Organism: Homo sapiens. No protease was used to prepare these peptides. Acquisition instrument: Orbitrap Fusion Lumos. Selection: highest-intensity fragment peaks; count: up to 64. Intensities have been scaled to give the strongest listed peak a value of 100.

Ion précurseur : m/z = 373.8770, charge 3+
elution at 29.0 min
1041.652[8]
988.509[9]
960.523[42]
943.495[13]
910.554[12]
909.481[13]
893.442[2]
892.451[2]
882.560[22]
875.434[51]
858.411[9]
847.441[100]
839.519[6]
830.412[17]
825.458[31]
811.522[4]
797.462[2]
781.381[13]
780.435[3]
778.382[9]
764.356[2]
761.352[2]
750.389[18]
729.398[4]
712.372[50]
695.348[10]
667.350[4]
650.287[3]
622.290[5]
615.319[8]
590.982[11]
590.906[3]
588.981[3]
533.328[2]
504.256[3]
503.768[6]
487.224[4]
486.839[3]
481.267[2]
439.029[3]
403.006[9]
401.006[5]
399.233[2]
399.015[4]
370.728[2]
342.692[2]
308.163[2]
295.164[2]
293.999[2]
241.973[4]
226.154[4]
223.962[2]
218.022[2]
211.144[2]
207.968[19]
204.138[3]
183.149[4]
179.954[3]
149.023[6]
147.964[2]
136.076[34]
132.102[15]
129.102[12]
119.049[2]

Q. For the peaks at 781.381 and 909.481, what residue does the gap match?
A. Between the peaks lies a gap of 128.100, matching lysine (K), for which the residue mass is 128.095.

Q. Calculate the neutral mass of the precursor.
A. The expression (m/z − 1.00728) × 3 evaluates to 1118.609 Da.

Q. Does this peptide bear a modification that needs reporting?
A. Modifications to report: none.

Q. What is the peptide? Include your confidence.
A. LPKSRENYL 0.99

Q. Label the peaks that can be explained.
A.
712.37: internal PKSREN
136.08: immonium Y
825.46: b7
132.10: y1
781.38: y6
909.48: y7
503.77: y8^2
183.15: a2
487.22: internal SREN
211.14: b2
892.45: y7-NH3
295.16: y2
797.46: a7
764.36: y6-NH3

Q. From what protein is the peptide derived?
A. F-BAR domain only protein 1 (FCHO1, O14526), residues 134 to 142.

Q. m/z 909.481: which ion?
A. That peak, m/z 909.481, is y7: the last 7 residues (KSRENYL), charge 1+.